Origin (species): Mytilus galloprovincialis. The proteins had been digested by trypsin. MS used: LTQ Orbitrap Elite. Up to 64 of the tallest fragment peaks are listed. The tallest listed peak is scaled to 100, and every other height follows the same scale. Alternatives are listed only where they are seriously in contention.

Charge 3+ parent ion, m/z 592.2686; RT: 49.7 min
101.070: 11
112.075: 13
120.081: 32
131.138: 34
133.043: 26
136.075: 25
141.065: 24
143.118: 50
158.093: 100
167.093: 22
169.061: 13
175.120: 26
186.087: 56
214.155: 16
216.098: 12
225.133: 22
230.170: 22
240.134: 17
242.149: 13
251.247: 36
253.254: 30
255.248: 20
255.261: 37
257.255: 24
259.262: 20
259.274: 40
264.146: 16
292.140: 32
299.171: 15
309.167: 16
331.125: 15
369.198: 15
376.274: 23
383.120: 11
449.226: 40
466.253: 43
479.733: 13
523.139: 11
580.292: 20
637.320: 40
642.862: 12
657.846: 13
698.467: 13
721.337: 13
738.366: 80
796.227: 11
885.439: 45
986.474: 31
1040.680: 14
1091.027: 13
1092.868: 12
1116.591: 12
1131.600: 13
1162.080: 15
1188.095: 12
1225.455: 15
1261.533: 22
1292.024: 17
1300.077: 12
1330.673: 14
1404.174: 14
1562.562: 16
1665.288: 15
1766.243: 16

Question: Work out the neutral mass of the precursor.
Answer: (m/z − 1.00728) × 3 = 1773.784 Da.

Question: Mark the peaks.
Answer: 120.081 [imm. F], 133.043 [imm. C(cam)], 158.093 [a2], 169.061 [b2-NH3], 175.120 [y1], 186.087 [b2], 299.171 [b3], 331.125 [int(TND)], 369.198 [y2], 449.226 [y3-NH3], 466.253 [y3], 580.292 [y4], 637.320 [y5], 721.337 [y6-NH3], 738.366 [y6], 885.439 [y7], 986.474 [y8], 1261.533 [y10]

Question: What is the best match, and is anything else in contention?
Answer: NAITNDC[Carbamidomethyl]TFTGNPH[Carbamidomethyl]R [high]

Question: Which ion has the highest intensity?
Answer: m/z 158.093 is identified as a2, representing the first 2 residues (NA), charge 1+, minus CO.

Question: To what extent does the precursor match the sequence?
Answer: By calculation the m/z is 592.2690, which means an error of -0.7 ppm.